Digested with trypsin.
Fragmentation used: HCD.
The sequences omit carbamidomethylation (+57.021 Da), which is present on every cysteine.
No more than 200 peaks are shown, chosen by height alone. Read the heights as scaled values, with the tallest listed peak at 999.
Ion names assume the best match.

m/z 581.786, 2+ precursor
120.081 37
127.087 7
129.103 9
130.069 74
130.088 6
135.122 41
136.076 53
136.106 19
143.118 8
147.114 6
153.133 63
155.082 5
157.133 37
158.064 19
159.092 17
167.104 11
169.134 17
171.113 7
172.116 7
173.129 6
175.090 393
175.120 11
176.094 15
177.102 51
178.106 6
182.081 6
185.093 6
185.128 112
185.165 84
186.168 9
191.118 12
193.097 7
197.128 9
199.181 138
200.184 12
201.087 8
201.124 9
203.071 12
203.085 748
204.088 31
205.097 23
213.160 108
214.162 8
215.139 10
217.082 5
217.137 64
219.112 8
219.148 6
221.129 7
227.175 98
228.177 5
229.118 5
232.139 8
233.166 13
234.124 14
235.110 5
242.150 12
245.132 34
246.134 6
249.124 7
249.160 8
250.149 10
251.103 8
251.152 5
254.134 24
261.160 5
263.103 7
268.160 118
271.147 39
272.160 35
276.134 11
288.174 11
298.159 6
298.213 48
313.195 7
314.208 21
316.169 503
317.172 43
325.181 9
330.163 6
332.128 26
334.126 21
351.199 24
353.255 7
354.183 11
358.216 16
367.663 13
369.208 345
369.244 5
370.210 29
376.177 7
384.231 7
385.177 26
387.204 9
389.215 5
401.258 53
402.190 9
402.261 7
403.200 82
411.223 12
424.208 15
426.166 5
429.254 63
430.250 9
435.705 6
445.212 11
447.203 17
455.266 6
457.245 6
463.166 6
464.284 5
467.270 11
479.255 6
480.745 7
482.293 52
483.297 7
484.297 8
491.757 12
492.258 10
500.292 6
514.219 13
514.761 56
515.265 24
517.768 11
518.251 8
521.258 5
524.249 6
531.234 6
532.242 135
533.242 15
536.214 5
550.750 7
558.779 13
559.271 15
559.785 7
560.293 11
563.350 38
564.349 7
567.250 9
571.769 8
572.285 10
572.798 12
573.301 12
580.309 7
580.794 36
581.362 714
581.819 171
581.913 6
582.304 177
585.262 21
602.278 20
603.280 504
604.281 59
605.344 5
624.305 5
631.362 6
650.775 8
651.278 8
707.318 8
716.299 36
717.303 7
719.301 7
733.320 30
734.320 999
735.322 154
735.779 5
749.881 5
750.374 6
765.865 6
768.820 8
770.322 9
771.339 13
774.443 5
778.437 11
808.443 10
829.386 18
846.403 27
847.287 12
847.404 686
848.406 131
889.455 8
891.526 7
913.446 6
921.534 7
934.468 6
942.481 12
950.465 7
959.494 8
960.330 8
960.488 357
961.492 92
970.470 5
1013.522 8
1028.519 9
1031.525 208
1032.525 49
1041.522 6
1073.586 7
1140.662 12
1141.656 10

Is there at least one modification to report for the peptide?
Yes, namely a heavy SILAC label on R10.

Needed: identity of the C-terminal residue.
Arginine, R.

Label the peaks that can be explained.
y1+ 185.128; y2+ 272.160; y3+ 403.200; y4+ 532.242; y5+ 603.280; y6+ 734.320; y6++ 367.663; y7+ 847.404; y7++ 424.208; y8+ 960.488; y8++ 480.745; y9+ 1031.525; b2+ 203.085; b3+ 316.169; b4+ 429.254; b5+ 560.293; y7-H2O+ 829.386; y8-H2O+ 942.481; y9-H2O+ 1013.522; b3-H2O+ 298.159; a2+ 175.090; a3+ 288.174; a4+ 401.258; int LL-CO 199.181; int AE 201.087; int LM-CO 217.137; int LL 227.175; int LM 245.132; int ALL 298.213; int MAE 332.128; int LLM 358.216; int LMAE 445.212; int MAEM 463.166; a2+ iso1 176.094; int LL-CO iso1 200.184; b2+ iso1 204.088; int LL iso1 228.177; int LM iso1 246.134; b3+ iso1 317.172; a4+ iso1 402.261; b4+ iso1 430.250; y4+ iso1 533.242; y5+ iso1 604.281; y6+ iso1 735.322; y7+ iso1 848.406; y8+ iso1 961.492; y9+ iso1 1032.525

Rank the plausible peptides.
* MALLMAEMSR(+10), 0.99

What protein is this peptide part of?
Vinculin (VCL, P18206), residues 994 to 1003.